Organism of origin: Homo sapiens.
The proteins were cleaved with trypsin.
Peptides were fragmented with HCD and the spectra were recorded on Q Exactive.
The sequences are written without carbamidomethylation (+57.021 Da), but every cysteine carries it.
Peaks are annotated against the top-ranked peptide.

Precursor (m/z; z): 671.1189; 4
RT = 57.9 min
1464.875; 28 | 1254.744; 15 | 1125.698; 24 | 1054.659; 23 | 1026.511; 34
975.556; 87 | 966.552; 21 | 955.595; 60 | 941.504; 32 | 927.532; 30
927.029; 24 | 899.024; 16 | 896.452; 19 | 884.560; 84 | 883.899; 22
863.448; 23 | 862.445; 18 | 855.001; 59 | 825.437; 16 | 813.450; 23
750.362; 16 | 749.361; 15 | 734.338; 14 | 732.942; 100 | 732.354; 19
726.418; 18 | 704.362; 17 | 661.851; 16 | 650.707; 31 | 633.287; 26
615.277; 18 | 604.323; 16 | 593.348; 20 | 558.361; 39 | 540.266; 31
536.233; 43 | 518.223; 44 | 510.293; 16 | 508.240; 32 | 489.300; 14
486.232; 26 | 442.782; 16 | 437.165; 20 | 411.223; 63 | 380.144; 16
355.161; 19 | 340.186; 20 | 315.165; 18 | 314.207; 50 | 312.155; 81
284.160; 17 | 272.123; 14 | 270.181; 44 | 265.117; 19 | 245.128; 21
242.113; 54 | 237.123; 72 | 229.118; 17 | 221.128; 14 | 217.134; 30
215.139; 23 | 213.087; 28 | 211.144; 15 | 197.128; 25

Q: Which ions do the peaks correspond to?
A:
int(VP): 197.128
int(PL): 211.144
int(PF-CO): 217.134
a2: 237.123
int(PGS): 242.113
int(PF): 245.128
b2: 265.117
int(DGV): 272.123
int(PLE): 340.186
b3: 380.144
int(PLEA): 411.223
b4: 437.165
y8(2+): 442.782
int(PGSPF): 486.232
a5: 508.240
int(PLEAV): 510.293
b5-H2O: 518.223
b5: 536.233
y5: 558.361
b6-H2O: 615.277
b6: 633.287
y19(3+): 650.707
a7: 704.362
b7: 732.354
y14(2+): 732.942
y16(2+): 855.001
y8: 884.560
y18(2+): 927.029
y18(2+) iso1: 927.532
y9: 955.595
y19-H2O(2+): 966.552
y19(2+): 975.556
y10: 1054.659
y11: 1125.698
y12: 1254.744
y14: 1464.875

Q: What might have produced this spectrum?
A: TYDGVPVPGSPFPLEAVAPTKPSKVK
Chance of being right: 99%

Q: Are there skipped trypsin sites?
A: The number of missed sites is 1: after K24.

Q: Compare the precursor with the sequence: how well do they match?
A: Computed m/z 671.1192, giving -0.4 ppm error.

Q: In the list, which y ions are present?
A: y5, y8, y9, y10, y11, y12, y14, y16, y18 and y19.

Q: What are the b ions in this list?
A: b2, b3, b4, b5, b6 and b7.